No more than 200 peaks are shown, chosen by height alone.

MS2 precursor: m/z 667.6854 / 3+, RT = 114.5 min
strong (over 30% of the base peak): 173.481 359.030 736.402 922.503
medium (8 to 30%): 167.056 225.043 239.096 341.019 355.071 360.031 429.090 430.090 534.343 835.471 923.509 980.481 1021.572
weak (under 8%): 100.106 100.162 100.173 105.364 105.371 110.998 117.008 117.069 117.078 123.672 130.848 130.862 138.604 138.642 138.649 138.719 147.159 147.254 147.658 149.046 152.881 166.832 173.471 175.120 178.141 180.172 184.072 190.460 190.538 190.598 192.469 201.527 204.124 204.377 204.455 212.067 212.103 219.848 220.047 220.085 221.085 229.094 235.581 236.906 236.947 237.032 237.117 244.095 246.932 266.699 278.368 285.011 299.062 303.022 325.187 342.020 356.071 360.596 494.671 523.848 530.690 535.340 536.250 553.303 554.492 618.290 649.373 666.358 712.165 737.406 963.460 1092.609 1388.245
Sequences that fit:
1) NNPGGLLDQAVSVSDVFLR (99%)
Monoisotopic mass: 2000.0327 Da
Precursor error: +0.8 ppm
Cleavages seen: 9 of 18
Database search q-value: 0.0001
Protein's organism: Nitratidesulfovibrio vulgaris
Precursor neutral mass: 2000.034 Da
Fragment assignments: y1 (175.120), b2-NH3 (212.067), int PGG (212.103), b2 (229.094), y5++ (325.187), y4 (534.343), b6-NH3 (536.250), int PGGLLD (553.303), y5 (649.373), y6 (736.402), y6 M+1 (737.406), y7 (835.471), y8 (922.503), y8 M+1 (923.509), b10-NH3 (963.460), b10 (980.481), y9 (1021.572), y10 (1092.609)

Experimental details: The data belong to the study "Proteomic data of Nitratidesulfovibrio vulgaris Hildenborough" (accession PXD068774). Material from Nitratidesulfovibrio vulgaris str. Hildenborough was analysed. The sample was digested using trypsin. The measurements used Orbitrap Fusion as the mass spectrometer and HCD for fragmentation.